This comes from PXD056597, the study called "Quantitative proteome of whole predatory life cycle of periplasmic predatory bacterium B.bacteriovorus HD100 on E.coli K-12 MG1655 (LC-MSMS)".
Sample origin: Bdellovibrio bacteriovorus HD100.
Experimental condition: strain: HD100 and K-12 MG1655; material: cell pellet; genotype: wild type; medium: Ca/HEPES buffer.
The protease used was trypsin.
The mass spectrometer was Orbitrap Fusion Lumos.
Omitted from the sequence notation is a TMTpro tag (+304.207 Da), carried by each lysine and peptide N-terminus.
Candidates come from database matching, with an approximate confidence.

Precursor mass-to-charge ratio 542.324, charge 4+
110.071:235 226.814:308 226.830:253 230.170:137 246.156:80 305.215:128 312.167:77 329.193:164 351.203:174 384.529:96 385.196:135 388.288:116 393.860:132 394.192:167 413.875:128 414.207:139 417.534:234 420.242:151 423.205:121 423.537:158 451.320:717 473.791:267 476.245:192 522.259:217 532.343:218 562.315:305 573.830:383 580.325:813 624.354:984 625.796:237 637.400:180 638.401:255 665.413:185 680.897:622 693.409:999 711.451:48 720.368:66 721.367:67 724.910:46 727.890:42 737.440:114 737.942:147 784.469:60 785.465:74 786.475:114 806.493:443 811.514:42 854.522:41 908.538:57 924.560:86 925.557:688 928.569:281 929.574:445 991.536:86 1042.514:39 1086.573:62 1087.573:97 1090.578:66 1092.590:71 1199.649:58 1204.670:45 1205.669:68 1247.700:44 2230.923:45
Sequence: TSSIIITAEGQKPGR
Assignment confidence: moderate
Runners-up: TSSILITAEGQKPGR, very low
These differ only by I and L, which have the same mass.
Measured neutral mass: 2165.267 Da
Fragment matches, taking the likeliest candidate: 305.22 whole tag | 312.17 y3-NH3 | 329.19 y3 | 473.79 y6²⁺ | 562.32 b3-H2O | 573.83 y8²⁺ | 580.33 b3 | 624.35 y9²⁺ | 665.41 a4 | 680.90 y10²⁺ | 693.41 b4 | 737.44 y11²⁺ | 737.94 y11²⁺ isotope | 785.47 y12-NH3²⁺ | 806.49 b5 | 1247.70 y9